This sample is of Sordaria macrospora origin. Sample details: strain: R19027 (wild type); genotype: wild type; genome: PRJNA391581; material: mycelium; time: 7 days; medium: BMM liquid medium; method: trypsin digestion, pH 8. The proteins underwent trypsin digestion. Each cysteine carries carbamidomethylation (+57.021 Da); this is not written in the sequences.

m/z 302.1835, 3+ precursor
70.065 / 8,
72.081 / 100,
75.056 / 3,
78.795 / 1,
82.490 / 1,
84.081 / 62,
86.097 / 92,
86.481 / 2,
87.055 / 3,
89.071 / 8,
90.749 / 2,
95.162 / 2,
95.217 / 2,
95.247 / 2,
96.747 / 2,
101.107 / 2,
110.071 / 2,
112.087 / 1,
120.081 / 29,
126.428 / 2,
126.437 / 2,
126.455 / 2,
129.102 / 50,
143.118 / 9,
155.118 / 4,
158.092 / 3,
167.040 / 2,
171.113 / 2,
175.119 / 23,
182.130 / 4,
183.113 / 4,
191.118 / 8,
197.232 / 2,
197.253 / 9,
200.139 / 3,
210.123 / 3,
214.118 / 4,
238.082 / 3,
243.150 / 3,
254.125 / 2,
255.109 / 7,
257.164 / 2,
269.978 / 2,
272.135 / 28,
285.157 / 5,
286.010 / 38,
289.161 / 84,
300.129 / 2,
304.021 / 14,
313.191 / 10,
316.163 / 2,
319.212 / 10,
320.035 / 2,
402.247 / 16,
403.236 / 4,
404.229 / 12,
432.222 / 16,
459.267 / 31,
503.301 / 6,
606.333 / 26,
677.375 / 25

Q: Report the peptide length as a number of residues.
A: It has 8 residues.

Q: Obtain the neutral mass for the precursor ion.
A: 903.529 Da, where the mass equals 3 times (m/z − 1.00728).

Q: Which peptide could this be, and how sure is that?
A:
1. VKAFGLNR: 99%

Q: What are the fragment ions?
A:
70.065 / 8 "none",
72.081 / 100 "immonium V",
75.056 / 3 "none",
78.795 / 1 "none",
82.490 / 1 "none",
84.081 / 62 "immonium K-NH3",
86.097 / 92 "immonium L/I",
86.481 / 2 "none",
87.055 / 3 "immonium N",
89.071 / 8 "none",
90.749 / 2 "none",
95.162 / 2 "none",
95.217 / 2 "none",
95.247 / 2 "none",
96.747 / 2 "none",
101.107 / 2 "immonium K",
110.071 / 2 "none",
112.087 / 1 "immonium R-NH3",
120.081 / 29 "immonium F",
126.428 / 2 "none",
126.437 / 2 "none",
126.455 / 2 "none",
129.102 / 50 "none",
143.118 / 9 "internal-GL-CO",
155.118 / 4 "none",
158.092 / 3 "y1-NH3",
167.040 / 2 "none",
171.113 / 2 "internal-GL",
175.119 / 23 "y1",
182.130 / 4 "none",
183.113 / 4 "none",
191.118 / 8 "none",
197.232 / 2 "none",
197.253 / 9 "none",
200.139 / 3 "internal-KA",
210.123 / 3 "none",
214.118 / 4 "none",
238.082 / 3 "none",
243.150 / 3 "b5-H2O(2+)",
254.125 / 2 "none",
255.109 / 7 "none",
257.164 / 2 "none",
269.978 / 2 "none",
272.135 / 28 "y2-NH3",
285.157 / 5 "internal-GLN",
286.010 / 38 "none",
289.161 / 84 "y2",
300.129 / 2 "none",
304.021 / 14 "none",
313.191 / 10 "none",
316.163 / 2 "none",
319.212 / 10 "none",
320.035 / 2 "none",
402.247 / 16 "y3",
403.236 / 4 "y7(2+)",
404.229 / 12 "internal-KAFG",
432.222 / 16 "internal-FGLN",
459.267 / 31 "y4",
503.301 / 6 "b5",
606.333 / 26 "y5",
677.375 / 25 "y6"

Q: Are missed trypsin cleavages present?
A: Cleavage was missed after K2, for a total of 1.

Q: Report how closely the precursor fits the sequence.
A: Compared with the calculated m/z (302.1836), the error amounts to -0.4 ppm.

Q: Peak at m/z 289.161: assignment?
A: The signal at m/z 289.161 is annotated y2: the last 2 residues (NR), charge 1+.